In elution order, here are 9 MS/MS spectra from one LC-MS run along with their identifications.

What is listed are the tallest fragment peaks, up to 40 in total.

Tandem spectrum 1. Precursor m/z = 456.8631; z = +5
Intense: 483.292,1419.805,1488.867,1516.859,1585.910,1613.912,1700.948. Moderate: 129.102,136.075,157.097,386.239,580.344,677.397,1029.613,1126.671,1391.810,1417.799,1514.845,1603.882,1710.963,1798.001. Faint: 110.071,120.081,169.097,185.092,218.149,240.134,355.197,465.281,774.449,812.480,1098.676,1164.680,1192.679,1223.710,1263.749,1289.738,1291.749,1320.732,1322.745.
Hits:
  SPGAVYPKRPEKPVPPPPPAAK (0.90)
Protein's organism: Mus musculus; Precursor neutral mass: 2279.279 Da; Residues whose order the peaks leave open: S1-P2, G3-V14, P19-A20, A21-K22
Interpreted peaks:
y1-H2O+	129.102
imm. Y	136.075
a2+	157.097
int. PA	169.097
b2+	185.092
y2+	218.149
int. PAA	240.134
int. PEK	355.197
y4+	386.239
y5+	483.292
y6+	580.344
y7+	677.397
y8+	774.449
b15+	1603.882
b16+	1700.948
b17+	1798.001

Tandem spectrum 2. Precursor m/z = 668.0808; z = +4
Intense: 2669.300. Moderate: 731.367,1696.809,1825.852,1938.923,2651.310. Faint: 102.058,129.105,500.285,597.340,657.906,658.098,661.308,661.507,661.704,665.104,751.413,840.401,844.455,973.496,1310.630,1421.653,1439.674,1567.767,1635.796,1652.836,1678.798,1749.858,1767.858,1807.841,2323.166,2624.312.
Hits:
  RLASTSDIEEKENRESSSLRTSSS (0.90)
Protein's organism: Mus musculus; Precursor neutral mass: 2668.294 Da; Residues whose order the peaks leave open: R1-D7, N13-S24
Interpreted peaks:
b7+	731.367
y15-NH3++	840.401
b8+	844.455
b9+	973.496
y12+	1310.630
y13-H2O+	1421.653
y13+	1439.674
y14+	1567.767
y15-H2O+	1678.798
y15+	1696.809
y16-H2O+	1807.841
y16+	1825.852
y17+	1938.923
prec+	2669.300

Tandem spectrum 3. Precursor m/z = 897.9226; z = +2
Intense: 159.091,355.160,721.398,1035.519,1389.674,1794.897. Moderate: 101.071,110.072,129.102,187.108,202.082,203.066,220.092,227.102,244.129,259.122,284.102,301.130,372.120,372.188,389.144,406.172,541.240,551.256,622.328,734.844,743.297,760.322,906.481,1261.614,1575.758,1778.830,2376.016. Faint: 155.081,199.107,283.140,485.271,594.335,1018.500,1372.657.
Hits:
  ATQAIHVGQEPEQWNS (0.99)
Protein's organism: Mus musculus; Precursor neutral mass: 1793.831 Da; Residues whose order the peaks leave open: A1-A4, G8-Q9, P11-E12, N15-S16
Interpreted peaks:
imm. Q	101.071
imm. H	110.072
b2-H2O+	155.081
imm. W	159.091
int. EP-CO	199.107
y2-H2O+	202.082
y2-NH3+	203.066
y2+	220.092
int. EP	227.102
b3-H2O+	283.140
int. WN	301.130
b4-NH3+	355.160
b4+	372.188
y3-NH3+	389.144
y3+	406.172
b5+	485.271
int. PEQW	541.240
a6+	594.335
b6+	622.328
b7+	721.398
y6-NH3+	743.297
y6+	760.322
b9+	906.481
b10-NH3+	1018.500
b10+	1035.519
b12+	1261.614
b13-NH3+	1372.657
b13+	1389.674
b14+	1575.758

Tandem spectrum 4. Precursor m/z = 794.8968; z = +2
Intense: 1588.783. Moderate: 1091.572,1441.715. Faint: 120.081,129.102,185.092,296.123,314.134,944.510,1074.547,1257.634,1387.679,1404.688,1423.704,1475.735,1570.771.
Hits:
  (ac)-AAPSEPAGFPRGSRF (0.90)
Protein's organism: Mus musculus; Precursor neutral mass: 1587.779 Da; Residues whose order the peaks leave open: P3-E5, P6-R14
Interpreted peaks:
imm. F	120.081
b2+	185.092
y10-NH3+	1074.547
y10+	1091.572
y13-NH3+	1387.679
y13+	1404.688
b14+	1423.704
y14+	1475.735
prec+	1588.783

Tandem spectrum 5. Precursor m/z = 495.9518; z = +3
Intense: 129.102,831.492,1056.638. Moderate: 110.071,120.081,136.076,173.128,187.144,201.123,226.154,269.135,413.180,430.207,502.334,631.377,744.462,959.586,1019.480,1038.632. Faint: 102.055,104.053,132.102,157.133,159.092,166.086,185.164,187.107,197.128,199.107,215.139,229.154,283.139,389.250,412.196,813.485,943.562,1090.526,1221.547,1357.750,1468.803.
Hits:
  KWDPKSLEIRTL (0.99)
Precursor neutral mass: 1484.834 Da; Residues whose order the peaks leave open: W2-D3, R10-T11
Interpreted peaks:
imm. E	102.055
y1+	132.102
imm. W	159.092
int. SL-CO	173.128
int. SL	201.123
y2-H2O+	215.139
int. PK	226.154
y3+	389.250
b3-H2O+	412.196
b3-NH3+	413.180
b3+	430.207
y4+	502.334
y5+	631.377
y6+	744.462
y7-H2O+	813.485
y7+	831.492
y8+	959.586
y9-H2O+	1038.632
y9+	1056.638
y11+	1357.750

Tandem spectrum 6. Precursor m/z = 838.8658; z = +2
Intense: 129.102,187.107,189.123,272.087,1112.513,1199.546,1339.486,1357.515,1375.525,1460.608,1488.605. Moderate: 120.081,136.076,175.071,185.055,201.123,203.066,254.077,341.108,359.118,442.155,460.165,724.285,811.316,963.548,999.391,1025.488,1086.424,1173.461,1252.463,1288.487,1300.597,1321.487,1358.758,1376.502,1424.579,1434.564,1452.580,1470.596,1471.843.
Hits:
  DSSSTSSSDRYDSLLG (0.99)
Protein's organism: Mus musculus; Precursor neutral mass: 1675.717 Da; Residues whose order the peaks leave open: D1-S2, S8-Y11, L15-G16
Interpreted peaks:
imm. Y	136.076
a2+	175.071
b2-H2O+	185.055
y2+	189.123
int. SL	201.123
b2+	203.066
b3-H2O+	272.087
b4-H2O+	359.118
b5-H2O+	460.165
y9+	1025.488
y10+	1112.513
b11+	1173.461
y11+	1199.546
b12+	1288.487
y12+	1300.597
b13-H2O+	1357.515
b13+	1375.525
a14+	1460.608
b14-H2O+	1470.596
b14+	1488.605

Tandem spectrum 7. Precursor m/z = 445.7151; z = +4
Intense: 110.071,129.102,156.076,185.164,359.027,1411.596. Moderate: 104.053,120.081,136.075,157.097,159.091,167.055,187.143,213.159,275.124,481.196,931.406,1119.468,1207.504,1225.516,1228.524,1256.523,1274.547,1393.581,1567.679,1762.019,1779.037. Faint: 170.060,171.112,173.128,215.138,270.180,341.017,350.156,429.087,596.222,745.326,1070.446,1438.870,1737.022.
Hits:
  VLGVWGRVGMEDMGHH (0.99)
Protein's organism: Mus musculus; Precursor neutral mass: 1778.831 Da; Residues whose order the peaks leave open: V1-L2, G6-E11, G14-H15
Interpreted peaks:
imm. M	104.053
imm. H	110.071
int. GV-CO	129.102
y1+	156.076
int. GV	157.097
imm. W	159.091
int. LG	171.112
a2+	185.164
b2+	213.159
b3+	270.180
y2-H2O+	275.124
y3+	350.156
y4+	481.196
y5+	596.222
y11-H2O+	1207.504
y11+	1225.516
y12-H2O+	1393.581
y12+	1411.596
y14+	1567.679

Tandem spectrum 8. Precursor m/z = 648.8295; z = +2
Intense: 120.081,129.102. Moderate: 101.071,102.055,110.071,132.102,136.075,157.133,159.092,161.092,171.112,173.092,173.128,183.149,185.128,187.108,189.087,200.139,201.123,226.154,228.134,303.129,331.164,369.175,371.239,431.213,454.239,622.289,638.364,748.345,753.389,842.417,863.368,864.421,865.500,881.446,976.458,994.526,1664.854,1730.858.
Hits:
  TSNIQDALHGQL (0.99)
Protein's organism: Mus musculus; Precursor neutral mass: 1295.644 Da; Residues whose order the peaks leave open: T1-S2, A7-L8, H9-Q11
Interpreted peaks:
imm. Q	101.071
imm. H	110.071
y1+	132.102
a2+	161.092
b2+	189.087
b3+	303.129
y4+	454.239
y6+	638.364
y7+	753.389
y8-NH3+	864.421
y8+	881.446
y9+	994.526

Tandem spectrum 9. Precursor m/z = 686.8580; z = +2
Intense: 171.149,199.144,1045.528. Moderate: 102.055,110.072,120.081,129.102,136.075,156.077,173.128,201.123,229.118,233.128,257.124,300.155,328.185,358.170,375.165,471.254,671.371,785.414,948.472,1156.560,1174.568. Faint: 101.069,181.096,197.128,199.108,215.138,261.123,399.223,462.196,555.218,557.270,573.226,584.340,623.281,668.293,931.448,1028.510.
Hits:
  VVEPYNSILTTH (0.99)
Precursor neutral mass: 1371.701 Da; Residues whose order the peaks leave open: none
Interpreted peaks:
imm. E	102.055
imm. H	110.072
imm. Y	136.075
y1+	156.077
a2+	171.149
int. SI-CO	173.128
int. LT-H2O	197.128
b2+	199.144
int. SI	201.123
int. LT	215.138
int. VE	229.118
int. PY-CO	233.128
y2+	257.124
int. PY	261.123
b3+	328.185
y3+	358.170
int. PYN	375.165
int. PYNS	462.196
y4+	471.254
y5+	584.340
y6+	671.371
y7+	785.414
y8-NH3+	931.448
y8+	948.472
y9-NH3+	1028.510
y9+	1045.528
y10-H2O+	1156.560
y10+	1174.568

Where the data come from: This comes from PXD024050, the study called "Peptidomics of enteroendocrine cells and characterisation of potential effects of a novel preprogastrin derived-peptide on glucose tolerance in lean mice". The sample under study is from Mus musculus. Proteolytic digestion was not part of the sample preparation. Spectra from Q Exactive.